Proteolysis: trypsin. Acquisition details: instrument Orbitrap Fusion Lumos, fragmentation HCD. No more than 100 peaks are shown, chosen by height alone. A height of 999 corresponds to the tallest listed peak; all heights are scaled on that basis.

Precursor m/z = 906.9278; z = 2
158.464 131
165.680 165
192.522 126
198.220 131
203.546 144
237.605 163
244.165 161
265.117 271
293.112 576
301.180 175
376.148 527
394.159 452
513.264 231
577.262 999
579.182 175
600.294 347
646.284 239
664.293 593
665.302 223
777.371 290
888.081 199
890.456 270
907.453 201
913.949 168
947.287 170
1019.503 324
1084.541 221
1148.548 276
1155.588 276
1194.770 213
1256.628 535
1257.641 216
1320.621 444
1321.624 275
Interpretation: YETVTAEELLSPM(ox)ADK (very strong, 99%)
Modifications: oxidation on M13
Molecular formula: C78H125N17O30S
Calculated monoisotopic mass: 1811.8499 Da
Matched intensity: 77%
Backbone bonds with an ion: 9 of 15
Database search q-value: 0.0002
Neutral mass: 1811.841 Da
Stretches of unproven order: Y1-E2, T5-A6, P12-K16
Labelled peaks: a2 (265.117); b2 (293.112); b3-H2O (376.148); b3 (394.159); y5-CH4SO (513.264); y5 (577.262); y6-CH4SO (600.294); y6-H2O (646.284); y6 (664.293); y6 iso1 (665.302); y7 (777.371); y8 (890.456); y9 (1019.503); y10-CH4SO (1084.541); y10 (1148.548); y11-CH4SO (1155.588); y12-CH4SO (1256.628); y12-CH4SO iso1 (1257.641); y12 (1320.621); y12 iso1 (1321.624)